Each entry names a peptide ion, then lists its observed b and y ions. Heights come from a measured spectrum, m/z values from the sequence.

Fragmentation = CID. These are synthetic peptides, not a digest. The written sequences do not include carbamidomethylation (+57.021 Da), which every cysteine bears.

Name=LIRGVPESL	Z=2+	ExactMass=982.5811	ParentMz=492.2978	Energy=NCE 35
219.134 = 18 "y_2"
227.175 = 7 "b_2"
270.187 = 1 "b_5²⁺"
318.713 = 1 "b_6²⁺"
348.177 = 1 "y_3"
379.214 = 1 "y_7²⁺"
383.235 = 8 "b_7²⁺"
383.277 = 8 "b_3"
426.751 = 33 "b_8²⁺"
435.756 = 5 "y_8²⁺"
440.298 = 1 "b_4"
445.229 = 85 "y_4"
539.366 = 100 "b_5"
544.298 = 1 "y_5"
601.319 = 2 "y_6"
636.419 = 2 "b_6"
757.420 = 4 "y_7"
765.462 = 37 "b_7"
852.494 = 9 "b_8"
870.504 = 1 "y_8"

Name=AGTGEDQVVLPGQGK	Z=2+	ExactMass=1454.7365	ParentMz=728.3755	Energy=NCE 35
204.134 = 1 "y_2"
230.114 = 1 "b_3"
287.135 = 1 "b_4"
332.193 = 1 "y_3"
389.214 = 3 "y_4"
399.248 = 1 "y_8²⁺"
416.178 = 1 "b_5"
486.267 = 100 "y_5"
520.790 = 1 "y_10²⁺"
531.205 = 3 "b_6"
585.312 = 1 "y_11²⁺"
599.351 = 47 "y_6"
613.822 = 1 "y_12²⁺"
659.263 = 2 "b_7"
664.346 = 2 "y_13²⁺"
692.857 = 1 "y_14²⁺"
698.420 = 25 "y_7"
758.332 = 6 "b_8"
797.488 = 8 "y_8"
857.400 = 18 "b_9"
925.547 = 6 "y_9"
970.484 = 43 "b_10"
1040.573 = 6 "y_10"
1067.537 = 1 "b_11"
1124.558 = 1 "b_12"
1169.616 = 1 "y_11"
1226.638 = 1 "y_12"
1252.617 = 4 "b_13"
1309.638 = 1 "b_14"
1327.685 = 1 "y_13"

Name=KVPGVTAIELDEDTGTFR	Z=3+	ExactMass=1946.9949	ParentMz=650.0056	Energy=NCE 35
212.121 = 1 "y_3²⁺"
228.171 = 23 "b_2"
240.632 = 1 "y_4²⁺"
241.160 = 1 "b_5²⁺"
291.156 = 1 "y_5²⁺"
291.684 = 1 "b_6²⁺"
322.187 = 33 "y_2"
325.223 = 1 "b_3"
327.203 = 4 "b_7²⁺"
348.669 = 1 "y_6²⁺"
382.245 = 4 "b_4"
383.745 = 15 "b_8²⁺"
413.190 = 6 "y_7²⁺"
423.235 = 45 "y_3"
448.266 = 40 "b_9²⁺"
470.704 = 14 "y_8²⁺"
480.257 = 100 "y_4"
481.313 = 68 "b_5"
504.808 = 97 "b_10²⁺"
527.246 = 35 "y_9²⁺"
562.322 = 66 "b_11²⁺"
581.304 = 56 "y_5"
582.361 = 27 "b_6"
591.767 = 18 "y_10²⁺"
626.843 = 95 "b_12²⁺"
648.309 = 1 "y_11²⁺"
653.398 = 7 "b_7"
684.356 = 62 "b_13²⁺"
696.331 = 84 "y_6"
734.880 = 79 "b_14²⁺"
763.391 = 48 "b_15²⁺"
766.482 = 32 "b_8"
812.397 = 1 "y_15²⁺"
813.915 = 46 "b_16²⁺"
825.374 = 53 "y_7"
860.923 = 97 "y_16²⁺"
887.449 = 32 "b_17²⁺"
895.525 = 61 "b_9"
910.457 = 6 "y_17²⁺"
940.401 = 91 "y_8"
1008.609 = 19 "b_10"
1053.485 = 25 "y_9"
1123.636 = 8 "b_11"
1182.527 = 11 "y_10"
1252.678 = 2 "b_12"
1295.611 = 1 "y_11"
1367.705 = 1 "b_13"

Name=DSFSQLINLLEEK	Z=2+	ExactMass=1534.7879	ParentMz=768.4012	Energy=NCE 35
276.155 = 8 "y_2"
350.135 = 6 "b_3"
373.208 = 3 "y_6²⁺"
405.198 = 21 "y_3"
437.167 = 10 "b_4"
486.292 = 3 "y_8²⁺"
518.282 = 22 "y_4"
550.322 = 6 "y_9²⁺"
565.225 = 17 "b_5"
593.838 = 6 "y_10²⁺"
631.366 = 14 "y_5"
667.372 = 63 "y_11²⁺"
678.309 = 42 "b_6"
710.888 = 20 "y_12²⁺"
745.409 = 95 "y_6"
791.393 = 25 "b_7"
858.493 = 81 "y_7"
905.436 = 8 "b_8"
971.577 = 100 "y_8"
1018.520 = 13 "b_9"
1099.636 = 40 "y_9"
1131.604 = 27 "b_10"
1186.668 = 26 "y_10"
1260.647 = 10 "b_11"
1333.736 = 2 "y_11"
1389.690 = 10 "b_12"